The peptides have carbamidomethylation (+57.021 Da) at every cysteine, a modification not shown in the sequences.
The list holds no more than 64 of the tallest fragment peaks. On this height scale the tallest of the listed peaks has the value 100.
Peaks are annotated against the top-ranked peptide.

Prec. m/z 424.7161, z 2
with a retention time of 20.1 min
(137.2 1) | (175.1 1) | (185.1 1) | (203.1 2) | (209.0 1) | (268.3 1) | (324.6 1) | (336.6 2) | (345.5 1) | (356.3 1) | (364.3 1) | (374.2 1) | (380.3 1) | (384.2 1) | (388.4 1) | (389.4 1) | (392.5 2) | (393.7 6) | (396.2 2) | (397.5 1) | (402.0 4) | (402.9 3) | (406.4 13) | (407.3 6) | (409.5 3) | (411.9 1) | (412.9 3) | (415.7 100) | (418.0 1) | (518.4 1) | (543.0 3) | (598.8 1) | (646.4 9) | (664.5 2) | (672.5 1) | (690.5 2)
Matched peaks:
  203.1 b2
  415.7 p-H2O²⁺
  646.4 y5
Peptide call: TTQEFSK(+8)
ID confidence: 55%
Neutral mass: 847.418 Da

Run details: Species: Staphylococcus aureus subsp. aureus str. Newman. The study examines how a T-box riboswitch and RNase III/RNase J-mediated RNA decay control the methionine biosynthesis operon metICFE-mdh in Staphylococcus aureus. For proteomics, bacteria grown in chemically defined medium without methionine were given methionine and sampled over time, both for label-free protein quantification and for protein half-life determination by a SILAC-style heavy/light arginine and lysine medium switch. Digestion was done with trypsin. Frag. method: CID. Fragments were measured at unit resolution, so match them within 0.5 m/z.